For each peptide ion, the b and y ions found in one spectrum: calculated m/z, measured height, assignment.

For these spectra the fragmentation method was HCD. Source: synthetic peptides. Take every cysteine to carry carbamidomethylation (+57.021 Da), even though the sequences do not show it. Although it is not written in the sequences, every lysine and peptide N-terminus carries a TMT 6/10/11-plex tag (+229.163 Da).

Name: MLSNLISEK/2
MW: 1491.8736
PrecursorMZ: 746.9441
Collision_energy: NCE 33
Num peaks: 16
361.211 100 b1
376.276 73 y1
474.295 56 b2
505.318 24 y2
561.327 29 b3
592.350 93 y3
675.370 46 b4
705.434 54 y4
788.454 61 b5
818.518 20 y5
901.538 43 b6
932.561 18 y6
988.570 11 b7
1019.593 38 y7
1117.612 13 b8
1132.677 28 y8

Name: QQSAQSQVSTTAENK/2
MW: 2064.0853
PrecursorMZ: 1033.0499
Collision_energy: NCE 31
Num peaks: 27
358.229 50 b1
376.276 47 y1
486.287 43 b2
490.319 55 y2
573.319 36 b3
619.361 24 y3
644.357 36 b4
690.398 29 y4
772.415 54 b5
791.446 27 y5
859.447 31 b6
892.494 28 y6
979.526 100 y7
987.506 39 b7
1078.594 37 y8
1086.574 71 b8
1173.606 8 b9
1206.653 28 y9
1293.685 49 y10
1375.702 11 b11
1421.743 34 y11
1446.739 12 b12
1492.781 22 y12
1575.781 22 b13
1579.812 31 y13
1689.824 21 b14
1707.871 38 y14

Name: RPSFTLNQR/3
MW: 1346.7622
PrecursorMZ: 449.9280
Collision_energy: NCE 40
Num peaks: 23
175.119 100 y1
193.639 20 b1^2
265.656 2 y4^2
285.682 10 b3^2
303.178 20 y2
359.216 12 b4^2
386.271 14 b1
409.740 65 b5^2
417.220 74 y3
466.282 27 b6^2
481.756 3 y8^2
523.303 34 b7^2
530.305 71 y4
570.356 2 b3
587.333 20 b8^2
631.352 66 y5
717.424 5 b4
778.421 21 y6
818.472 14 b5
865.453 18 y7
931.556 6 b6
962.505 41 y8
1045.599 5 b7

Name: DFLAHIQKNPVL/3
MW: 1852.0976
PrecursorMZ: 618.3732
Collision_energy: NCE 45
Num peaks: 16
132.102 3 y1
231.170 8 y2
328.223 2 y3
345.197 33 b1
407.226 26 b5^2
463.768 4 b6^2
492.266 44 b2
527.798 3 b7^2
605.350 65 b3
676.387 100 b4
706.427 1 b8^2
799.524 2 y5
813.446 11 b5
926.530 2 b6
927.582 3 y6
1054.588 1 b7

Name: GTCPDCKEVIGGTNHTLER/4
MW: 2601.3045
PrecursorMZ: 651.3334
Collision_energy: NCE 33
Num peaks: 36
175.119 46 y1
287.192 8 b1
304.162 7 y2
328.180 9 y5^2
385.201 2 y6^2
388.239 25 b2
417.246 24 y3
435.725 2 y7^2
464.236 5 y8^2
492.746 6 y9^2
518.293 61 y4
548.270 88 b3
639.323 35 b7^2
653.337 3 y15^3
655.352 24 y5
703.844 100 b8^2
729.363 2 b16^3
753.378 40 b9^2
760.350 47 b5
769.395 16 y6
809.920 11 b10^2
838.431 8 b11^2
841.973 3 y13^2
866.942 11 b12^2
870.443 6 y7
917.466 5 b13^2
920.380 5 b6
921.988 4 y14^2
927.464 9 y8
974.487 14 b14^2
979.502 2 y15^2
984.486 54 y9
1028.028 3 y16^2
1097.570 26 y10
1196.638 6 y11
1325.681 3 y12

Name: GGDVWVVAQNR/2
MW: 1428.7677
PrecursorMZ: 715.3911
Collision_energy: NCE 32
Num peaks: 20
175.119 29 y1
287.192 7 b1
289.162 6 y2
344.213 4 b2
417.220 5 y3
459.240 100 b3
488.258 14 y4
558.308 26 b4
587.326 15 y5
686.394 15 y6
744.388 44 b5
843.456 56 b6
872.474 23 y7
942.525 39 b7
971.542 73 y8
1013.562 20 b8
1086.569 4 y9
1141.620 9 b9
1143.591 8 y10
1255.663 12 b10

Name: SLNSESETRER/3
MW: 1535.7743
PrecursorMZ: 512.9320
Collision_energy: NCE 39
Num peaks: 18
175.119 56 y1
281.159 100 y4^2
304.162 11 y2
317.202 20 b1
345.680 5 y5^2
389.196 90 y6^2
430.286 39 b2
497.233 8 y8^2
544.329 38 b3
554.255 13 y9^2
561.310 6 y4
610.797 16 y10^2
617.317 17 b9^2
631.361 46 b4
681.839 31 b10^2
777.385 10 y6
847.436 7 b6
976.478 16 b7

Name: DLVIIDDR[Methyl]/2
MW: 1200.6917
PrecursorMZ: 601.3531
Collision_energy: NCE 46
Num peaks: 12
189.135 89 y1
304.162 100 y2
345.197 75 b1
419.188 4 y3
458.281 51 b2
532.273 2 y4
557.350 46 b3
645.357 3 y5
670.434 12 b4
744.425 2 y6
857.509 5 y7
898.545 1 b6

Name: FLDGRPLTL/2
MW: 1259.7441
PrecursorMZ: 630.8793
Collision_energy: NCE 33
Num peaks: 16
132.102 2 y1
233.150 15 y2
377.239 22 b1
409.740 42 b5^2
443.286 12 y4
458.266 1 b6^2
490.323 11 b2
514.808 6 b7^2
565.332 10 b8^2
599.388 2 y5
605.350 100 b3
656.409 97 y6
662.371 4 b4
771.436 7 y7
818.472 4 b5
884.520 8 y8